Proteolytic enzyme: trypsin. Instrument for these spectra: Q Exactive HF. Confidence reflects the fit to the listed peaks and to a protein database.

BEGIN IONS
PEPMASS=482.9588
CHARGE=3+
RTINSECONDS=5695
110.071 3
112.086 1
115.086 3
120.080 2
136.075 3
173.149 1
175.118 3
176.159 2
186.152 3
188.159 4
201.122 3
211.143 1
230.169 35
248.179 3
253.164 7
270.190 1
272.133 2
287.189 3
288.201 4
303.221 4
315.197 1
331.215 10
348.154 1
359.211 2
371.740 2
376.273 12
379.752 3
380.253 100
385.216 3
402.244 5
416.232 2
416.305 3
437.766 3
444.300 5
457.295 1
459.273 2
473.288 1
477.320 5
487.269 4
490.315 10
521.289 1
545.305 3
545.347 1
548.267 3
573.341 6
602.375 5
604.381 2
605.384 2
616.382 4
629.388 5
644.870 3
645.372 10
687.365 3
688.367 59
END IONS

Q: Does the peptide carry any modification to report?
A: Yes. Reportable: a TMT 6/10/11-plex tag on the N-terminus and a TMT 6/10/11-plex tag on K8.

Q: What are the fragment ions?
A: 376.273 (y1 +K[TMT6plex]), 490.315 (y2 +N), 380.253 (y4^2+ +LR), 437.766 (y5^2+ +D), 331.215 (b1 +[TMT6plex]-T), 444.300 (b2 +I), 573.341 (b3 +E), 688.367 (b4 +D), 473.288 (y2-NH3), 629.388 (y3-NH3), 315.197 (y3-NH3^2+), 371.740 (y4-NH3^2+), 303.221 (a1), 416.305 (a2), 545.347 (a3), 270.190 (internal LR), 385.216 (internal DLR), 112.086 (Imm-R-NH3), 230.169 (tag ion)

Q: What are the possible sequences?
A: [TMT6plex]-TIEDLRNK[TMT6plex]
Match confidence: near certain

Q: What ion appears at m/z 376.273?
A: m/z 376.273 is identified as y1, representing the last residue (K), charge 1+.